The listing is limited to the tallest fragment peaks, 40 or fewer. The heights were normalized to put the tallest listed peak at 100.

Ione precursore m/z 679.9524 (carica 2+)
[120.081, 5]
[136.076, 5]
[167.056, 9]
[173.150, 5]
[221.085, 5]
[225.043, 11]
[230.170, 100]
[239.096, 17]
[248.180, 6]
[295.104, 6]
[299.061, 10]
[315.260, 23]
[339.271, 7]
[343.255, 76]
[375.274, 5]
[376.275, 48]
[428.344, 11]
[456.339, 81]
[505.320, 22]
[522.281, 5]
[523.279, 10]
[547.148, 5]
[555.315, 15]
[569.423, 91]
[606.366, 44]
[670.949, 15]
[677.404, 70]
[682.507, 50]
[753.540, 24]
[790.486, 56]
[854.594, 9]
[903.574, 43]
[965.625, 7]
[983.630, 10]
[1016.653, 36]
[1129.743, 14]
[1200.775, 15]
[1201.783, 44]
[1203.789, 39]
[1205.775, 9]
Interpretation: [+229.1629]-LLLIATEK[+229.1629]
Reliability: very strong
Modifications: a TMT 6/10/11-plex tag on the N-terminus and a TMT 6/10/11-plex tag on K8; Molecular formula: C58[13C]8H117N11[15N]2O16; Error: -3.5 ppm; Backbone bonds with an ion: 7 of 7; Source protein: Anillin (Anln, Q8K298); Residues: 757-764; Taxon: Mus musculus; Stretches of unproven order: none
Annotation:
[120.081, 5] (unknown)
[136.076, 5] (unknown)
[167.056, 9] (unknown)
[173.150, 5] (unknown)
[221.085, 5] (unknown)
[225.043, 11] (unknown)
[230.170, 100] (cleaved tag)
[239.096, 17] (unknown)
[248.180, 6] (unknown)
[295.104, 6] (unknown)
[299.061, 10] (unknown)
[315.260, 23] (a1)
[339.271, 7] (unknown)
[343.255, 76] (b1)
[375.274, 5] (unknown)
[376.275, 48] (y1)
[428.344, 11] (a2)
[456.339, 81] (b2)
[505.320, 22] (y2)
[522.281, 5] (unknown)
[523.279, 10] (unknown)
[547.148, 5] (unknown)
[555.315, 15] (unknown)
[569.423, 91] (b3)
[606.366, 44] (y3)
[670.949, 15] (precursor-18(2+))
[677.404, 70] (y4)
[682.507, 50] (b4)
[753.540, 24] (b5)
[790.486, 56] (y5)
[854.594, 9] (b6)
[903.574, 43] (y6)
[965.625, 7] (b7-18)
[983.630, 10] (b7)
[1016.653, 36] (y7)
[1129.743, 14] (unknown)
[1200.775, 15] (unknown)
[1201.783, 44] (unknown)
[1203.789, 39] (unknown)
[1205.775, 9] (unknown)

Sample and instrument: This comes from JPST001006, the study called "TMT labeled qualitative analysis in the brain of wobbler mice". The sample was taken from Mus musculus. Brain proteins digested, TMT-labelled, pooled, high-pH reversed-phase fractionated; LC-MS/MS on Q Exactive. Sample conditions: material: brain; tmt mix: wobbler and wild type; fraction: 12. Digestion was done with trypsin. Instrument used: Q Exactive.